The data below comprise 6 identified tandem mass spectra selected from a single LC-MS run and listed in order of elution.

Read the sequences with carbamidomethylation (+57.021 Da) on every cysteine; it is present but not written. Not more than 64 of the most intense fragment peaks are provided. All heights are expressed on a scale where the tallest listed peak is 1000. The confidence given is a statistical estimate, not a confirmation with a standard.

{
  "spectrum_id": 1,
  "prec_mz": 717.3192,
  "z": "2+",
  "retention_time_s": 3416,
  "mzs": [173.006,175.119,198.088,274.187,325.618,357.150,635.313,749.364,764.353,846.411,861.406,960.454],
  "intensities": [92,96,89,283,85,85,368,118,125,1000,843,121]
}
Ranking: {"AGTDENPNPEAYR": "90%"}
Matched peaks:
y7 846.41
y5 635.31
y8 960.45
y6 749.36
y1 175.12

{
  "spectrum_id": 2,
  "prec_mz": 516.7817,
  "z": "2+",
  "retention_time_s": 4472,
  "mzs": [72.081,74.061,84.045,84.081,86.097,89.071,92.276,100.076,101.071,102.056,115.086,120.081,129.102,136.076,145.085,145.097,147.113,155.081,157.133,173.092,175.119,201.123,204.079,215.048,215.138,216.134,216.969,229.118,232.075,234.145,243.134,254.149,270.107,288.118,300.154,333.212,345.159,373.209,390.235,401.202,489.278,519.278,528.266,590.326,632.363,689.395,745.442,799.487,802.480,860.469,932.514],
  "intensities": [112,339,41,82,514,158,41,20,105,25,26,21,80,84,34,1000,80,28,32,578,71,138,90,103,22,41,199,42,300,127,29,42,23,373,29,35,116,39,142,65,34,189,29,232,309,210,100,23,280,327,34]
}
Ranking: {"TADIIEGVSK": "99%"}
Matched peaks:
a2 145.10
b2 173.09
L/I immonium 86.10
b3 288.12
a1 74.06
y8 860.47
y6 632.36
y5 519.28
y4 390.24
DI-CO internal 201.12
y2 234.15
V immonium 72.08
y7 745.44
K-NH3 immonium 84.08
y1 147.11
y1-H2O 129.10
b4 401.20
DI internal 229.12
y2-H2O 216.13
E-H2O immonium 84.05
y4-NH3 373.21
y3 333.21
IE internal 243.13
ADI internal 300.15
b2-H2O 155.08
E immonium 102.06
b3-H2O 270.11
IE-CO internal 215.14

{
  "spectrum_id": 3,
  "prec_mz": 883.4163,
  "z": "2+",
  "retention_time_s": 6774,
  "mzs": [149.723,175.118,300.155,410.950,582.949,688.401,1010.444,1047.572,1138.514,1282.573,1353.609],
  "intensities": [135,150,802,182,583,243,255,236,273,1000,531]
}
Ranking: {"ADLLAGSGAYGGLSDQDR": "90%"}
Matched peaks:
y13 1282.57
b3 300.16
y14 1353.61
y11 1138.51
y9 1010.44
y1 175.12

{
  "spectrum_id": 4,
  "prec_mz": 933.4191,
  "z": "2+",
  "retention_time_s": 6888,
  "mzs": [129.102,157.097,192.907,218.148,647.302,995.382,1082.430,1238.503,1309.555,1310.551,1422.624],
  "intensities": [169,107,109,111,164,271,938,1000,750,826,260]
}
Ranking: {"GVESAIAGVSGCMGQDEAK": "90%"}
Matched peaks:
y12 1238.50
y10 1082.43
y13 M+1 1310.55
y13 1309.56
y9 995.38
y14 1422.62
a2 129.10
y6 647.30
y2 218.15
b2 157.10

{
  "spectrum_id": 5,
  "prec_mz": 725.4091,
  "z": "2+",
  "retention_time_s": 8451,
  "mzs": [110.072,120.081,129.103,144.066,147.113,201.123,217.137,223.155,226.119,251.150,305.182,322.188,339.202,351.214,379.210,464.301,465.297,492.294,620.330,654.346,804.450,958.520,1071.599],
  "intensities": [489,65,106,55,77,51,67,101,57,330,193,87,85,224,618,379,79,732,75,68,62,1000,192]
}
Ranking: {"AGIHLPGAISLDGTK": "90%"}
Matched peaks:
y10 958.52
b5 492.29
b4 379.21
H immonium 110.07
a5 464.30
IH internal 251.15
a4 351.21
y3 305.18
y11 1071.60
y1-H2O 129.10
IH-CO internal 223.16
LPGA internal 339.20
y1 147.11
y6 620.33
y8 804.45
PGA internal 226.12
IS internal 201.12

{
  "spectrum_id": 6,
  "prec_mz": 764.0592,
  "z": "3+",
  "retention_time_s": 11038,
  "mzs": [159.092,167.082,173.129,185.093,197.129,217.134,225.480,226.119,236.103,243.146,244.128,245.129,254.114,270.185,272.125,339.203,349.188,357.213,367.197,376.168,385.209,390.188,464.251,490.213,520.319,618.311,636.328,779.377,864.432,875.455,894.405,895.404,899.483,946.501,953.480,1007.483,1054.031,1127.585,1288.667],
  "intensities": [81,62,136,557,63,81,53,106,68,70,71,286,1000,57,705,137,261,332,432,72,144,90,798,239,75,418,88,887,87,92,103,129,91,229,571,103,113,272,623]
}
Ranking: {"SPSLPFMNKPALLDPSMPGYK": "90%"}
Matched peaks:
b3-H2O 254.11
y7 779.38
y4 464.25
b3 272.13
y12 1288.67
y17++ 953.48
b2 185.09
y3 367.20
PFMNK internal 618.31
a4 357.21
PF internal 245.13
y3-H2O 349.19
PFMN internal 490.21
b4 385.21
y9 1007.48
y8 894.41
y7++ 390.19
y12-NH3++ 636.33
PF-CO internal 217.13
PFM internal 376.17
a3 244.13
NK internal 243.15
b2-H2O 167.08

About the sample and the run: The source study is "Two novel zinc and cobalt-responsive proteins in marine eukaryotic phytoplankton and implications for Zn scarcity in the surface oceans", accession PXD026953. Log-phase biomass pooled from duplicate cultures; SDS/HEPES lysis, DTT/iodoacetamide, magnetic bead (SP3-like) cleanup, overnight trypsin digestion; reverse-phase LC-MS/MS on a Q Exactive, technical triplicate injections, spectral counting. Recorded for this sample: organism: Thalassiosira pseudonana; strain: CCMP1335; material: whole cells; treatment: zinc added (no cobalt); time: log phase; medium: EDTA-buffered trace metal seawater medium. Enzyme: trypsin. Spectra were acquired on Q Exactive.